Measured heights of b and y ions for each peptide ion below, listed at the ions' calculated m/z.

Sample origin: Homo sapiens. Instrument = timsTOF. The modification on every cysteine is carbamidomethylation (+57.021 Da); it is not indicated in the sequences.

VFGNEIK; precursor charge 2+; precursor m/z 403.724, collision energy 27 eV
560.30 / 100 <y5+>;
707.37 / 92 <y6+>;
503.28 / 11 <y4+>;
260.20 / 10 <y2+>;
247.14 / 10 <b2+>;
389.24 / 7 <y3+>;
660.34 / 1 <b6+>

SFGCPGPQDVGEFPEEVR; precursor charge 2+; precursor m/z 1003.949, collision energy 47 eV
452.16 / 100 <b4+>;
606.23 / 73 <b6+>;
776.39 / 73 <y6+>;
962.46 / 57 <y8+>;
1401.66 / 53 <y12+>;
1555.74 / 53 <y14+>;
905.44 / 44 <y7+>;
1378.57 / 43 <b13+>;
1045.44 / 42 <b10+>;
629.33 / 11 <y5+>

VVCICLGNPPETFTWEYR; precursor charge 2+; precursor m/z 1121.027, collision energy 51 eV
472.26 / 100 <b4+>;
338.18 / 82 <y2+>;
1228.56 / 77 <y9+>;
653.30 / 56 <y4+>;
916.44 / 50 <b8+>;
901.42 / 47 <y6+>;
754.35 / 38 <y5+>;
632.29 / 37 <b5+>;
1439.66 / 37 <y11+>;
1325.62 / 32 <y10+>;
467.22 / 30 <y3+>;
802.40 / 27 <b7+>;
745.37 / 7 <b6+>

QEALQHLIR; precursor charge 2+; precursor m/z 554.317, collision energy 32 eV
850.53 / 100 <y7+>;
666.40 / 95 <y5+>;
779.49 / 91 <y6+>;
258.11 / 89 <b2+>;
401.29 / 78 <y3+>;
979.57 / 64 <y8+>;
538.35 / 60 <y4+>;
820.43 / 29 <b7+>;
288.20 / 25 <y2+>